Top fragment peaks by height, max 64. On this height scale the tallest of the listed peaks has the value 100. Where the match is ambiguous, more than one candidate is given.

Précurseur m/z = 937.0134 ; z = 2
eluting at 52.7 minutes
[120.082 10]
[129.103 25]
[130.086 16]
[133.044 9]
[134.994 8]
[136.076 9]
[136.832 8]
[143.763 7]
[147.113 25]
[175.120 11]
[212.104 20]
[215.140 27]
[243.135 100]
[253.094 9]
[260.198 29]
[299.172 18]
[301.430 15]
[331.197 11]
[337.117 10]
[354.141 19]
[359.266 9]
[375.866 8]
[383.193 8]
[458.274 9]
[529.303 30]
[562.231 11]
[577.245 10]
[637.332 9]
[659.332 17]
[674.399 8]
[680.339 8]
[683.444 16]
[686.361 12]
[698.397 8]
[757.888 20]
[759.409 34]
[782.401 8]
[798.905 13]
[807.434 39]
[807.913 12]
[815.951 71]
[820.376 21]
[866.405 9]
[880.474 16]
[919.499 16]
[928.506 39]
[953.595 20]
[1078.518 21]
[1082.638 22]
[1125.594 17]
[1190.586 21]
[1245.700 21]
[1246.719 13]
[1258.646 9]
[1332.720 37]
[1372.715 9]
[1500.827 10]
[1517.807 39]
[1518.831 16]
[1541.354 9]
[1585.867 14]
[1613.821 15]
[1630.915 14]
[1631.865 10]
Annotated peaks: 147.113 y1+ +K; 260.198 y2+ +L; 359.266 y3+ +V; 683.444 y6+ +PLN; 953.595 y8+ +NR; 1082.638 y9+ +E; 1245.700 y10+ +Y; 1332.720 y11+ +S; 1517.807 y13+ +GQ; 759.409 y13++; 1630.915 y14+ +I; 815.951 y14++; 880.474 y15++ +E; 243.135 b2+ +IE; 1190.586 b10+; 757.888 b13++ +PLN; 1613.821 b14+ +V; 129.103 y1-H2O+; 130.086 y1-NH3+; 807.434 y14-NH3++; 798.905 b14-NH3++; 215.140 a2+; 928.506 p-NH3++; 299.172 IGQ internal; 136.076 Imm-Y
Proposed peptide: IEIGQSYENRPLNVLK
Posterior probability: 99%
PTMs: none | Chemical formula: C83H137N23O26 | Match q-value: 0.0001 | Observed mass: 1872.012 Da | Order not fixed by the main ion series: G4-Q5, N9-R10, P11-N13

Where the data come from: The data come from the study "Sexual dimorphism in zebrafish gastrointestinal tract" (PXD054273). Sample species: Danio rerio. Recorded for this sample: material: gastrointestinal tract. Digestion of the proteins employed trypsin. Spectra from Q Exactive HF, fragmentation method HCD.